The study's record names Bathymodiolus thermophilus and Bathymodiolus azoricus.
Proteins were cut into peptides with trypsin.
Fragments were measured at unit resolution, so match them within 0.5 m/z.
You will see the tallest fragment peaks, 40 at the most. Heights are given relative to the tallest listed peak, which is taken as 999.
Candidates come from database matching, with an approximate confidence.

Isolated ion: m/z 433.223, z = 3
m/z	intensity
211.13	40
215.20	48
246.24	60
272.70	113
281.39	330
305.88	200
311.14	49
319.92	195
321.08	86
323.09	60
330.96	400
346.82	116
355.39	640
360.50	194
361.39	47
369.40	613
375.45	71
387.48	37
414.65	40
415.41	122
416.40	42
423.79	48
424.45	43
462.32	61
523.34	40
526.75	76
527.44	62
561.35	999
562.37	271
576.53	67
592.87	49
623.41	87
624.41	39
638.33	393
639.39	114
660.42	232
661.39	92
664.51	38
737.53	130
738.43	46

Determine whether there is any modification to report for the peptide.
The answer is no.

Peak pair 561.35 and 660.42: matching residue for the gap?
The distance between the peaks is 99.07, which fits the residue mass of valine (V), 99.07.

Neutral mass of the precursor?
1296.647 Da [(m/z − 1.00728) × 3].

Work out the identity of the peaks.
{"561.35": "y4", "369.40": "b7²⁺", "330.96": "y5²⁺", "638.33": "b6", "281.39": "y4²⁺", "562.37": "y4 M+1", "660.42": "y5", "319.92": "b6²⁺", "360.50": "b7-H2O²⁺", "737.53": "b7", "639.39": "b6 M+1", "661.39": "y5 M+1", "526.75": "b9²⁺", "576.53": "b10²⁺", "462.32": "b8²⁺", "246.24": "y2", "738.43": "b7 M+1", "387.48": "y6²⁺"}

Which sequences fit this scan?
DNHTGLVWEVK
Match probability: 99%

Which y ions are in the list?
y2, y4, y5 and y6.

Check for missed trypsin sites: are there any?
Count: 0.

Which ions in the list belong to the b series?
b6, b7, b8, b9 and b10.